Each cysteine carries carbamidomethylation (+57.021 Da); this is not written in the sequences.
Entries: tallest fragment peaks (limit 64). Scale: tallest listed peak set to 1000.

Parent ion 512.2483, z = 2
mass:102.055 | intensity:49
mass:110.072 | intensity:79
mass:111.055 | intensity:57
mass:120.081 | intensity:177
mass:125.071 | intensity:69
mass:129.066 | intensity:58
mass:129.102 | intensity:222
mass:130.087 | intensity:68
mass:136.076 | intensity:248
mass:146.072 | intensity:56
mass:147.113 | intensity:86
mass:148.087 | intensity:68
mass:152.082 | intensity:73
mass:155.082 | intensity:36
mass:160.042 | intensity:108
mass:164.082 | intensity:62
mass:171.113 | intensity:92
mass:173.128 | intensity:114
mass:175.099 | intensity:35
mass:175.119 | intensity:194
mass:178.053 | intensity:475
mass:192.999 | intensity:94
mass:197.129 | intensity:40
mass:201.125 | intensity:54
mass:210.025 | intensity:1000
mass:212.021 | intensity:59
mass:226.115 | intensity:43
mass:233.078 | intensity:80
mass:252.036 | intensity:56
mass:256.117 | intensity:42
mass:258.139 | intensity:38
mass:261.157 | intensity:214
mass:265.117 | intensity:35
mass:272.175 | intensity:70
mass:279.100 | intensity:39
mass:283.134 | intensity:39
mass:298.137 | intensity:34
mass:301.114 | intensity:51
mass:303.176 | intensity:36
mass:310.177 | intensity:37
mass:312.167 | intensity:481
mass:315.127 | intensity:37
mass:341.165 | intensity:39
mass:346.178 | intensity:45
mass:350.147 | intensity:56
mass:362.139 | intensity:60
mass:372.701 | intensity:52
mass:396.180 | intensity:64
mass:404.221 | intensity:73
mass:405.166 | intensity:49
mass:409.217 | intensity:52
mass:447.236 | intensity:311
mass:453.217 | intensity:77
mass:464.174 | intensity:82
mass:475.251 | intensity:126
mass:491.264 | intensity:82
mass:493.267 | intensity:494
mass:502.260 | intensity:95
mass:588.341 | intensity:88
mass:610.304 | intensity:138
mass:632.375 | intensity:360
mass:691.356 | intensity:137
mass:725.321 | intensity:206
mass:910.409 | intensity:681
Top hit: LGQDYWNK (prob. 99%)
PTMs: none | Chemical formula: C47H66N12O14 | Monoisotopic mass: 1022.4821 Da | Error: -0.1 ppm | Intensity explained: 28% | Bond coverage: 7 of 7 | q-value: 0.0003 | Source protein: Uncharacterized protein (CHLRE_11g467535v5, A8JF47) | Residues: 381-388 | Protein's organism: Chlamydomonas reinhardtii | Observed mass: 1022.482 Da | Residues the ladder does not order: none
Peaks accounted for:
m/z 147.113: y1
m/z 261.157: y2
m/z 447.236: y3
m/z 610.304: y4
m/z 725.321: y5
m/z 910.409: y7
m/z 171.113: b2
m/z 129.102: y1-H2O
m/z 130.087: y1-NH3
m/z 301.114: GQD internal
m/z 136.076: Y immonium

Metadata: The specimen is from Chlamydomonas reinhardtii. Experimental condition: material: isolated lipid droplets; treatment: nitrogen starvation; genotype: abhd1-1 knockout. Protease: trypsin. Spectra were acquired on Q Exactive HF.